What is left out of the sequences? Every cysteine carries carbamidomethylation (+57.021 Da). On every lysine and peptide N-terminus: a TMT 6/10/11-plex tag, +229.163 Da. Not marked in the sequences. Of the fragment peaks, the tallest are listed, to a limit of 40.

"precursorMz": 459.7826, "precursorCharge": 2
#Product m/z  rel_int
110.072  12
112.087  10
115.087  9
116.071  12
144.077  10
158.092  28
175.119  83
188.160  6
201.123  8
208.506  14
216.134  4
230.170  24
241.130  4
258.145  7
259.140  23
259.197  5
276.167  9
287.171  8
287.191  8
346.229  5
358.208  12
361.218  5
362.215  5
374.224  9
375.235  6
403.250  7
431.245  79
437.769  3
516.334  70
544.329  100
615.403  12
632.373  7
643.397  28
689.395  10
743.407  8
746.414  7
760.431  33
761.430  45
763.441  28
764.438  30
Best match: GSGIVTR - 60% or GSGLVTR - 40%
Measured neutral mass: 917.551 Da
Labelled peaks (first sequence): b4 at 544.329; y1 at 175.119; b3 at 431.245; a4 at 516.334; b5 at 643.397; y1-NH3 at 158.092; tag ion at 230.170; y2-NH3 at 259.140; y3-NH3 at 358.208; a5 at 615.403; imm(R-NH3) at 112.087; y2 at 276.167; b2 at 374.224; b1 at 287.191; internal VT at 201.123; internal SGI at 258.145; a3 at 403.250; y6 at 632.373; y3 at 375.235; a2 at 346.229; a1 at 259.197

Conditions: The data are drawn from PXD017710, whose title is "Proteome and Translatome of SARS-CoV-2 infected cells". Source species: Homo sapiens. The protease used was trypsin. Fragment spectra were generated by HCD and measured on Q Exactive HF.